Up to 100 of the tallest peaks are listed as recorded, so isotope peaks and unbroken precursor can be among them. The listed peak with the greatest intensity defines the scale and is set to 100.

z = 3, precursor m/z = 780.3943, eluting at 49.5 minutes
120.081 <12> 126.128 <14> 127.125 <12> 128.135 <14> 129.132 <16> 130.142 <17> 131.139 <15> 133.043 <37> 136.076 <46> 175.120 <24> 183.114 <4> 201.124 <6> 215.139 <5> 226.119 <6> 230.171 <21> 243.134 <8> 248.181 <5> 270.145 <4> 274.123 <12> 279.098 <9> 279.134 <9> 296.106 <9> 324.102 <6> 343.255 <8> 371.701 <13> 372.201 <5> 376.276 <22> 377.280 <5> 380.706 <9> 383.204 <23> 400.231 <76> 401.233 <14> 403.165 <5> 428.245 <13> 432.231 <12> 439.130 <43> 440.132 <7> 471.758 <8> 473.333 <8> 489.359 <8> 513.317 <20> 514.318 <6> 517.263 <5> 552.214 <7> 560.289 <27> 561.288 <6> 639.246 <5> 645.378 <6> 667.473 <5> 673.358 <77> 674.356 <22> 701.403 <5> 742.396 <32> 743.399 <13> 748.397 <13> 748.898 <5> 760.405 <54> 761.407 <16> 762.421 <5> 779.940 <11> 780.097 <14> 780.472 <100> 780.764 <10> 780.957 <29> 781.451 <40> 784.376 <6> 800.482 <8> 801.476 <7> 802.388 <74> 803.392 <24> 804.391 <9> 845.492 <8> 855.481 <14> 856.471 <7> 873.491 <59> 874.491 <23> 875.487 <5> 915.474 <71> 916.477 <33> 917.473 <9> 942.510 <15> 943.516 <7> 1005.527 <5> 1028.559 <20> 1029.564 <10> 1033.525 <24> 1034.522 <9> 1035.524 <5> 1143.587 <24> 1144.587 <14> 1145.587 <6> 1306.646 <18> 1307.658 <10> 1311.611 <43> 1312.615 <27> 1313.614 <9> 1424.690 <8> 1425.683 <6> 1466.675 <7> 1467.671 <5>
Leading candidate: [TMT6plex]-SDQLSLC[Carbamidomethyl]YDILEC[Carbamidomethyl]LPQR
Certainty: confident
Next best: none in contention
PTMs: a TMT 6/10/11-plex tag on the N-terminus, carbamidomethylation on C7 and carbamidomethylation on C13
Molecular formula: C97[13C]4H164N25[15N]O33S2
Calculated monoisotopic mass: 2338.1500 Da
Precursor error: +4.7 ppm
Share of listed intensity explained: 70%
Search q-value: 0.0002
Stretches of unproven order: S1-D2, L4-S5, E12-C13, P15-Q16
Ion assignments:
400.231	y3
802.388	y6
915.474	y7
873.491	b6
760.405	b5
136.076	imm. Y
439.130	C[Carbamidomethyl]YD internal
1311.611	b9
133.043	imm. C(cam)
916.477	y7 M+1
742.396	b5-H2O
1312.615	b9 M+1
560.289	b3
803.392	y6 M+1
175.120	y1
1143.587	y9
1033.525	b7
874.491	b6 M+1
383.204	y3-NH3
230.171	cleaved tag
1028.559	y8
513.317	y4
1306.646	y10
130.142	reporter
761.407	b5 M+1
129.132	reporter
131.139	reporter
128.135	reporter
401.233	y3 M+1
855.481	b6-H2O
126.128	reporter
1144.587	y9 M+1
743.399	b5-H2O M+1
432.231	b2
127.125	reporter
274.123	LC[Carbamidomethyl] internal
1307.658	y10 M+1
1029.564	y8 M+1
279.098	YD internal
917.473	y7 M+2
1034.522	b7 M+1
1313.614	b9 M+2
296.106	C[Carbamidomethyl]Y-CO internal
804.391	y6 M+2
845.492	a6
243.134	LE internal
1424.690	b10
1466.675	y11
856.471	b6-NH3
552.214	LC[Carbamidomethyl]YD internal
440.132	C[Carbamidomethyl]YD internal M+1
514.318	y4 M+1
324.102	C[Carbamidomethyl]Y internal
226.119	PQ internal
1425.683	b10 M+1
201.124	LS internal
561.288	b3 M+1
1145.587	y9 M+2
784.376	y6-H2O
1035.524	b7 M+2
875.487	b6 M+2
403.165	LEC[Carbamidomethyl] internal
215.139	LE-CO internal
1467.671	y11 M+1
1005.527	a7
183.114	LS-H2O internal

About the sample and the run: Sample origin: Rattus norvegicus. Conditions of this sample: material: adenohypophysis; multiplexed conditions: negative control and GnRH (gonadorelin) treated. Cleavage enzyme: trypsin. Fragmentation by HCD; spectra measured on Q Exactive HF.